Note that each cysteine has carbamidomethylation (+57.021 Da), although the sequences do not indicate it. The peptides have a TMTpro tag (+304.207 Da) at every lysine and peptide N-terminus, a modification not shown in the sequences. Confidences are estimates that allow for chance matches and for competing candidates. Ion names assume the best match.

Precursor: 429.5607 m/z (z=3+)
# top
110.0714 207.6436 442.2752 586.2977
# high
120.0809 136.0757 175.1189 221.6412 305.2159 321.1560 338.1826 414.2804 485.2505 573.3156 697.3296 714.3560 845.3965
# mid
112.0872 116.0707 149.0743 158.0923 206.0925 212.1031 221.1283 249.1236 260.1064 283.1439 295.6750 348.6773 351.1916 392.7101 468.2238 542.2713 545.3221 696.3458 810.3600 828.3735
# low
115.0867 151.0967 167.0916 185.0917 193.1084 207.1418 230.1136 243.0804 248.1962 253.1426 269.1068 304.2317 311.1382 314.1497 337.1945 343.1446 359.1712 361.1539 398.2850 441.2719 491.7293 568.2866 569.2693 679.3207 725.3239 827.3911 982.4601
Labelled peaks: b1 (442.2752), imm H (110.0714), y4 (586.2977), a1 (414.2804), b1^2 (221.6412), y5 (714.3560), y1 (175.1189), y5-NH3 (697.3296), y6 (845.3965), imm Y (136.0757), whole tag (305.2159), y2-NH3 (321.1560), imm F (120.0809), y3 (485.2505), b2 (573.3156), y2 (338.1826), y1-NH3 (158.0923), y5-H2O (696.3458), internal TF-CO (221.1283), y3-NH3 (468.2238), internal FY-CO (283.1439), b3^2 (351.1916), b4-H2O^2 (392.7101), internal TF (249.1236), internal MQ (260.1064), y6-NH3 (828.3735), a2 (545.3221), y5-H2O^2 (348.6773), imm R-NH3 (112.0872), internal QT-H2O (212.1031), y4-NH3 (569.2693), y4-H2O (568.2866), internal QT (230.1136), internal FY (311.1382), internal MQT (361.1539), internal MQT-H2O (343.1446), y6-H2O (827.3911)
Peptide: HMQTFYR
Match probability: 0.99
Precursor mass error: +3.1 ppm
Intensity explained: 79%
Backbone bonds with an ion: 6 of 6
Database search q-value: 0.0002
Stretches of unproven order: none

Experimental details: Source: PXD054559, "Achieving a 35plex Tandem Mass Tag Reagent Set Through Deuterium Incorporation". In terms of species, the sample is from Homo sapiens. The digestion used trypsin. MS2 fragmentation method: HCD.